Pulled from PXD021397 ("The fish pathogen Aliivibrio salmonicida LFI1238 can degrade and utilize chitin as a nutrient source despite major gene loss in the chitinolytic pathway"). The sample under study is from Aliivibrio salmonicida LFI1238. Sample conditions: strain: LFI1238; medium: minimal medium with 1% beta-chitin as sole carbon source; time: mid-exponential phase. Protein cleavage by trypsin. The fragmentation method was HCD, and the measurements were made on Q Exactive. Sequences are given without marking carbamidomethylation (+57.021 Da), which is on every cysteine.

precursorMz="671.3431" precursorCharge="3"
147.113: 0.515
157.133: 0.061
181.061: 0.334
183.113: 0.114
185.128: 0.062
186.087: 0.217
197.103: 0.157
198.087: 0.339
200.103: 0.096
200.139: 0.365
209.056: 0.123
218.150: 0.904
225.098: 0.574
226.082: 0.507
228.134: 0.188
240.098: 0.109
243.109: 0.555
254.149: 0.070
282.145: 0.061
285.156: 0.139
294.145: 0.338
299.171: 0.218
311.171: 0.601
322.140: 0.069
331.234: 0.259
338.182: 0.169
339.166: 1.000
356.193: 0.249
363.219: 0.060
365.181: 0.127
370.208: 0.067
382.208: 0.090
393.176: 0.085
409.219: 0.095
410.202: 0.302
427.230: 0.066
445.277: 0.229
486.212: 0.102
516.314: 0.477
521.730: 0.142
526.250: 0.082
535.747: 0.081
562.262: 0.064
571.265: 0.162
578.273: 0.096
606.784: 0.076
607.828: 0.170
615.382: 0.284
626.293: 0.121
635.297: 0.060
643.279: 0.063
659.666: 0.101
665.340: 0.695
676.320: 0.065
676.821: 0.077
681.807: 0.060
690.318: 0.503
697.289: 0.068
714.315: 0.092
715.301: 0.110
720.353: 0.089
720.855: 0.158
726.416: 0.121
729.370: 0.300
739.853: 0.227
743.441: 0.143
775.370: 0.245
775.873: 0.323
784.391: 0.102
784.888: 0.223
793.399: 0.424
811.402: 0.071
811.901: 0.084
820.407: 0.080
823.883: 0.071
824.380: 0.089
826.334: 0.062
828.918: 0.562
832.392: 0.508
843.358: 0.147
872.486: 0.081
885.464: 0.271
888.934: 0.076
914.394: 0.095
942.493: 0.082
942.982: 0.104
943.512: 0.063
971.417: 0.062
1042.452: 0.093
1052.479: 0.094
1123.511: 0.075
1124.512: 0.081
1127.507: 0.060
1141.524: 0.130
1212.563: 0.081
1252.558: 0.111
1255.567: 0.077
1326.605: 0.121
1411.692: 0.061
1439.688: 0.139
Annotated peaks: 147.113 = y1 | 218.150 = y2 | 331.234 = y3 | 445.277 = y4 | 516.314 = y5 | 615.382 = y6 | 743.441 = y7 | 872.486 = y8 | 943.512 = y9 | 607.828 = y11++ | 665.340 = y12++ | 729.370 = y13++ | 793.399 = y14++ | 828.918 = y15++ | 885.464 = y16++ | 243.109 = b2 | 356.193 = b3 | 427.230 = b4 | 635.297 = b11++ | 200.139 = y2-H2O | 726.416 = y7-NH3 | 720.855 = y13-NH3++ | 784.888 = y14-NH3++ | 820.407 = y15-NH3++ | 225.098 = b2-H2O | 226.082 = b2-NH3 | 338.182 = b3-H2O | 339.166 = b3-NH3 | 409.219 = b4-H2O | 410.202 = b4-NH3 | 1052.479 = b9-NH3 | 526.250 = b9-H2O++ | 1123.511 = b10-NH3 | 562.262 = b10-NH3++ | 1252.558 = b11-NH3 | 626.293 = b11-H2O++ | 690.318 = b12-H2O++ | 739.853 = b13-H2O++ | 775.370 = b14-H2O++ | 832.392 = b15-H2O++ | 888.934 = b16-H2O++ | 157.133 = internal-LA-CO | 185.128 = internal-LA | 186.087 = internal-AN | 200.103 = internal-AQ | 228.134 = internal-NL | 285.156 = internal-VAN | 299.171 = internal-NLA | 370.208 = internal-ANIA | 775.873 = b14-H2O++ iso1 | 1124.512 = b10-NH3 iso1
Match: QNLAQQDRDAEQVANIAK
Confidence: firm
Not ruled out: none close
Modifications: none; Chemical formula: C82H138N28O31; Mass error: -0.4 ppm; Bond coverage: 15 of 17; Source protein: Transketolase (tktA, B6EMW0); Protein's organism: Aliivibrio salmonicida; Neutral mass: 2011.007 Da